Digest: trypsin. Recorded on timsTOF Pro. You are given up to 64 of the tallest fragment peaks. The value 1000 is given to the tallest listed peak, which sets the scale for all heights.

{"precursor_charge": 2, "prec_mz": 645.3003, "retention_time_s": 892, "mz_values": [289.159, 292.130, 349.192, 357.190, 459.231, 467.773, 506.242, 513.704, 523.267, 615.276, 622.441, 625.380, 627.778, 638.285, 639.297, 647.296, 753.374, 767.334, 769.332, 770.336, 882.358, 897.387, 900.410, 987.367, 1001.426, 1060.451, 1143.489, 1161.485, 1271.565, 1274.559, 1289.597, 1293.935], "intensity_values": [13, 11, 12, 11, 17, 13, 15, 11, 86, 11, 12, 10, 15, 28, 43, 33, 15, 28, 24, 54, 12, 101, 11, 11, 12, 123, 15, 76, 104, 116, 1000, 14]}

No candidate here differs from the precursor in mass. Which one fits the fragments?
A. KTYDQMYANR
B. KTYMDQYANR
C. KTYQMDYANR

Which one? C, KTYQMDYANR.

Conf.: confident
Ion assignments:
m/z 289.159: y2+
m/z 506.242: y4-NH3+
m/z 523.267: y4+
m/z 638.285: y5+
m/z 767.334: b6+
m/z 769.332: y6+
m/z 897.387: y7+
m/z 1001.426: b8+
m/z 1060.451: y8+
m/z 1143.489: y9-H2O+
m/z 1161.485: y9+